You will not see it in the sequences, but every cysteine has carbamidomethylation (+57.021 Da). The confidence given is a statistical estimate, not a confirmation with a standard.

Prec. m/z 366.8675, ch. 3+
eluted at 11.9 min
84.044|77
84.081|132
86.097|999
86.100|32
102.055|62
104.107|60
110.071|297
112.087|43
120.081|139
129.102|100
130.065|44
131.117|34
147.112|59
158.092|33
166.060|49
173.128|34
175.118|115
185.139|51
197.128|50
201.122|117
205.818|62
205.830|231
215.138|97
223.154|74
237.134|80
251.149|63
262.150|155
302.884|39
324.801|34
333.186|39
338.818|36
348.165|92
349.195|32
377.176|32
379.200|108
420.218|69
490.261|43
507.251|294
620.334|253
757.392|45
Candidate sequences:
- LEVHLSSGTR - almost certain, 99%
Mass error: -2.0 ppm | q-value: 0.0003 | Protein match: Laminin subunit alpha-2 (Lama2, Q60675) | Protein positions: 2591-2600
Peak assignments:
84.044|77 Imm-E-18
84.081|132 n/a
86.097|999 Imm-L/I
86.100|32 n/a
102.055|62 Imm-E
104.107|60 n/a
110.071|297 Imm-H
112.087|43 Imm-R-17
120.081|139 n/a
129.102|100 n/a
130.065|44 n/a
131.117|34 n/a
147.112|59 n/a
158.092|33 y(1)-17
166.060|49 n/a
173.128|34 internal LS-28
175.118|115 y(1)
185.139|51 n/a
197.128|50 n/a
201.122|117 internal LS
205.818|62 n/a
205.830|231 n/a
215.138|97 a(2)
223.154|74 internal HL-28
237.134|80 internal VH
251.149|63 internal HL
262.150|155 n/a
302.884|39 n/a
324.801|34 n/a
333.186|39 y(3)
338.818|36 n/a
348.165|92 n/a
349.195|32 n/a
377.176|32 n/a
379.200|108 y(7)(2+)
420.218|69 y(4)
490.261|43 n/a
507.251|294 y(5)
620.334|253 y(6)
757.392|45 y(7)

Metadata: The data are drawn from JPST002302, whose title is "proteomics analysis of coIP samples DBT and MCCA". The biological source of the sample is Mus musculus. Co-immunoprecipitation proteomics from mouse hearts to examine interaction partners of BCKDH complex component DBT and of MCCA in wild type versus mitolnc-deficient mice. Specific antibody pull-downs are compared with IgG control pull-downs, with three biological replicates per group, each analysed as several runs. Experimental condition: genotype: wild type; treatment: IgG control pull-down. The enzyme used for digestion was trypsin. Spectra were acquired by HCD fragmentation; the instrument was Q Exactive.